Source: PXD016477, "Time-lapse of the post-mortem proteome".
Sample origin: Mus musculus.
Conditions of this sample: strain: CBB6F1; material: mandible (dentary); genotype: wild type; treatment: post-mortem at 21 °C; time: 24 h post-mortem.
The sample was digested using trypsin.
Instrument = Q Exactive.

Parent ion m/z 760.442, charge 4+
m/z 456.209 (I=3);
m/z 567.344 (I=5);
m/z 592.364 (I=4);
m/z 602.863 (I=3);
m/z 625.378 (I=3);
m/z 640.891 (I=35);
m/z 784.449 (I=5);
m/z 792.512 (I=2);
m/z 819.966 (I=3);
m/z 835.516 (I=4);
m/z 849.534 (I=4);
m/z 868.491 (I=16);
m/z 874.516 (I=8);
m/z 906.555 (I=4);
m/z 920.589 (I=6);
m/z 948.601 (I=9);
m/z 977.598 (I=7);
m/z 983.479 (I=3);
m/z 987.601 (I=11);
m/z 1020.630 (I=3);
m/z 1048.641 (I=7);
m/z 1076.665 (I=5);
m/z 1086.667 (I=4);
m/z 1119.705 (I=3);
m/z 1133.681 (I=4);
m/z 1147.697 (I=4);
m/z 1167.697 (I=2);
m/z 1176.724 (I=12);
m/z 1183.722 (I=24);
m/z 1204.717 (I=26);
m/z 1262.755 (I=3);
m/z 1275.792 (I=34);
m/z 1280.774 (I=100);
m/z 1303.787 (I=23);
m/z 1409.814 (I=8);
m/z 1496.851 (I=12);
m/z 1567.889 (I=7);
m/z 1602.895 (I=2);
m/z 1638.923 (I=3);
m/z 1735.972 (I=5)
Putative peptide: GVAGALRPLLQGAVPAASEPPVLDVKRPFL
Match probability: 0.99
PTMs: none
Monoisotopic mass: 3037.7441 Da
Cleavages seen: 16 of 29
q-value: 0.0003
Order not fixed by the main ion series: G1-R7, P8-L9, D24-L30
Marked peaks: 1280.774 y(11); 640.891 y(11)(2+); 1275.792 a(14); 1204.717 b(13); 1183.722 y(10); 1303.787 b(14); 868.491 y(16)(2+); 1496.851 y(13); 1176.724 a(13); 987.601 y(8); 948.601 b(10); 874.516 y(7); 1409.814 y(12); 1567.889 y(14); 784.449 y(14)(2+); 567.344 b(12)(2+); 1076.665 b(11); 1735.972 y(16); 1133.681 b(12); 592.364 y(10)(2+); 1086.667 y(9); 835.516 b(9); 1262.755 y(11)-H2O; 819.966 y(15)(2+); 602.863 b(13)(2+); 1638.923 y(15); 625.378 b(7); 456.209 internal PAASE